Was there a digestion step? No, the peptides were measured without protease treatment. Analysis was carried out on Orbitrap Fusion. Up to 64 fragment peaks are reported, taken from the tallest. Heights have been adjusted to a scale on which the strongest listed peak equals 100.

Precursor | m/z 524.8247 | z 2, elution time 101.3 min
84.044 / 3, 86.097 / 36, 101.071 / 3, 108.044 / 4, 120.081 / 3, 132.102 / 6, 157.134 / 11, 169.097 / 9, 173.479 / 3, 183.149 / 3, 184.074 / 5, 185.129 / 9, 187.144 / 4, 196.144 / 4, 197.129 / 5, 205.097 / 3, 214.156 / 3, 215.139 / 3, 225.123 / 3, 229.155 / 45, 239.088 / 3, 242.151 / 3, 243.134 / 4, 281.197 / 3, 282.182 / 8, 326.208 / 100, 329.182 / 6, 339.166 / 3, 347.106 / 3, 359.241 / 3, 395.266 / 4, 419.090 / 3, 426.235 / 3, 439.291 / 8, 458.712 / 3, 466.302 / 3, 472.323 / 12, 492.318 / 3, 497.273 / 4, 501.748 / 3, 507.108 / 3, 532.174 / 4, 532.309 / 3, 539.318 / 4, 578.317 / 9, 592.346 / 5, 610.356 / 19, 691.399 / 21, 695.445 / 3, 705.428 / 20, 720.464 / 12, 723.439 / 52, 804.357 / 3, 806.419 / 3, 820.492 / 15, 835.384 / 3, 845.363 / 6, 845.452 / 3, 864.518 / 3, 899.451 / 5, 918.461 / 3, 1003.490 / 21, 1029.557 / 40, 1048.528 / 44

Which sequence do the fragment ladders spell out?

In neutral form, the 2+ precursor at m/z 524.8247 has a mass of 1047.635 Da.

y ladder from the C-terminus, baseline water + proton = 19.018:
y1 132.102: +113.084 = L/I
y2 229.155: +97.053 = P
y3 326.208: +97.053 = P
y4 439.291: +113.083 = L/I
y(n) 720.464: +281.173 = a gap, left open
y(n) 864.518: +144.054 = possibly G + S (order not shown)
Taking the last y ion from MH+ leaves 184.12 = possibly A + L/I (order not shown)

Here is the b series, read from the N-terminus and starting from a proton (1.007):
b2 185.129: +184.122 = possibly A + L/I (order not shown)
b3 242.151: +57.022 = G
b4 329.182: +87.031 = S
b5 426.235: +97.053 = P
b6 497.273: +71.038 = A
b7 610.356: +113.083 = L/I
b8 723.439: +113.083 = L/I
b9 820.492: +97.053 = P
Going from the last b ion to the whole peptide (MH+ minus water): 210.14 = possibly L/I + P (order not shown)

What the steps support is [184.122]GSPALLPPL; they leave the rest open. Mass does not tell L from I, so L stands for either.

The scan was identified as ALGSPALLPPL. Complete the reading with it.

184.122: AL, 184.121 by calculation
Whole peptide: calculated 1047.633 Da, measured 1047.635.

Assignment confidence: very strong
Labelled peaks:
132.102,y1
229.155,y2
326.208,y3
439.291,y4
720.464,y7
864.518,y9
185.129,b2
242.151,b3
329.182,b4
426.235,b5
497.273,b6
610.356,b7
723.439,b8
820.492,b9
592.346,b7-H2O
705.428,b8-H2O
157.134,a2
214.156,a3
695.445,a8
169.097,internal PA
282.182,internal PAL
395.266,internal PALL
492.318,internal PALLP
86.097,imm L/I